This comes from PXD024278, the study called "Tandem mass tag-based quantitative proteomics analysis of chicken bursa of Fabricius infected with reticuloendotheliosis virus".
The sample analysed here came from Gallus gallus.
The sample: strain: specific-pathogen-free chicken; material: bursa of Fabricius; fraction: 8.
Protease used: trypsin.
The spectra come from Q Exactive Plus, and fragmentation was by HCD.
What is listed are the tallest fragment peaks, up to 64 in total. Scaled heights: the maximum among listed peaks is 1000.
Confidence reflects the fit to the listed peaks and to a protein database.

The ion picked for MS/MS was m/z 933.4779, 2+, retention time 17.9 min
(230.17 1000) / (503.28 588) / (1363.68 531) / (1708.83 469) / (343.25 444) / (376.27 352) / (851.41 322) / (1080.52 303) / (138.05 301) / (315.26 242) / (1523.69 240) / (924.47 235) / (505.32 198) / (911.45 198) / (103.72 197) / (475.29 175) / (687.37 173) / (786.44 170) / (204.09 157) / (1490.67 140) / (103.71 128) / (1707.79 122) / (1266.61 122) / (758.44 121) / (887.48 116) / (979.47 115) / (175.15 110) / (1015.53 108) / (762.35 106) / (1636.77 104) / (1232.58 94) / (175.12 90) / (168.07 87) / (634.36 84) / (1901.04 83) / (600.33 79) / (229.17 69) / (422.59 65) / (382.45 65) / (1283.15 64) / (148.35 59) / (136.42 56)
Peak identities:
y1 +K(+229.16) 376.27
y2 +E 505.32
y3 +E 634.36
y5 +GC(+57.02) 851.41
y6 +Q 979.47
y7 +T 1080.52
y9 +SV 1266.61
y10 +P 1363.68
y11 +C(+57.02) 1523.69
y11^2 762.35
b1 +(+229.16)-L 343.25
b2 +C(+57.02) 503.28
b3 +P 600.33
b4 +S 687.37
b5 +V 786.44
b6 +T 887.48
b7 +Q 1015.53
b9 +GC(+57.02) 1232.58
b11 +EE 1490.67
a1 315.26
a2 475.29
a5 758.44
precursor-H2O^2 924.47
cleaved tag 230.17
Proposed peptides:
* (+229.16)-LC(+57.02)PSVTQGC(+57.02)EEK(+229.16) - 0.99
Formula: C72[13C]8H134N18[15N]2O26S2 | Calculated mass: 1864.9429 Da | Intensity explained: 71% | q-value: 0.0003 | From protein: tRNA-dihydrouridine(47) synthase [NAD(P)(+)] (DUS3L, A0A8V1A9N7) | Order not shown by the fragments: G8-C9